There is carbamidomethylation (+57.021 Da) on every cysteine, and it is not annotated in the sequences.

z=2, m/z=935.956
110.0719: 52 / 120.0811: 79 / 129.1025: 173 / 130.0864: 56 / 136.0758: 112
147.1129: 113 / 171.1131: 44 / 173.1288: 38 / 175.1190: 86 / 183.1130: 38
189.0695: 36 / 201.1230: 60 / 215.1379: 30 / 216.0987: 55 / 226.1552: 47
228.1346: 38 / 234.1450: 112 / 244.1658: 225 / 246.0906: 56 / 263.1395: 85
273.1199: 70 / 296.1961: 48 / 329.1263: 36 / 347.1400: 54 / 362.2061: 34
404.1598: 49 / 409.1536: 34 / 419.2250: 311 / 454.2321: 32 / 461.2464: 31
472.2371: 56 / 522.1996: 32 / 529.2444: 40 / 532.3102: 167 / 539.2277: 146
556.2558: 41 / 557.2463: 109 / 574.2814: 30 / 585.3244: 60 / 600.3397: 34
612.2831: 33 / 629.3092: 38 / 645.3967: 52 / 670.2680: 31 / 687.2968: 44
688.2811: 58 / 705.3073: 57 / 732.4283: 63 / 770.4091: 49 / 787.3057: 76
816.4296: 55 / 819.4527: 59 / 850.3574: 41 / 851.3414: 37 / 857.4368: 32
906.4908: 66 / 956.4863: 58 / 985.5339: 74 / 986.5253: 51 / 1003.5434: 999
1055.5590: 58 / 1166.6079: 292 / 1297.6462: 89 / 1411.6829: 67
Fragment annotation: 147.11 y1 | 234.15 y2 | 362.21 y3 | 419.23 y4 | 532.31 y5 | 645.40 y6 | 732.43 y7 | 819.45 y8 | 906.49 y9 | 1003.54 y10 | 1166.61 y11 | 1297.65 y12 | 1411.68 y13 | 171.11 b2 | 705.31 b7 | 129.10 y1-H2O | 130.09 y1-NH3 | 985.53 y10-H2O | 986.53 y10-NH3 | 556.26 b6-H2O | 687.30 b7-H2O | 688.28 b7-NH3 | 850.36 b8-H2O | 851.34 b8-NH3 | 173.13 int SL-CO | 183.11 int SL-H2O | 189.07 int GM | 201.12 int SL | 216.10 int TN | 246.09 int NM | 273.12 int GTN | 329.13 int TNM-H2O | 347.14 int TNM | 404.16 int MGTN | 409.15 int NMY | 585.32 int PSSSLL | 136.08 immonium Y
Best candidate: LGMGTNMYPSSSLLGQSK, high
Chemical formula: C79H131N21O27S2
Calculated monoisotopic mass: 1869.8965 Da
Bond coverage: 14 of 17
Neutral mass: 1869.897 Da
Order not shown by the fragments: L1-G2, M3-T5

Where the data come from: The digestion used trypsin. For these measurements the instrument was Q Exactive.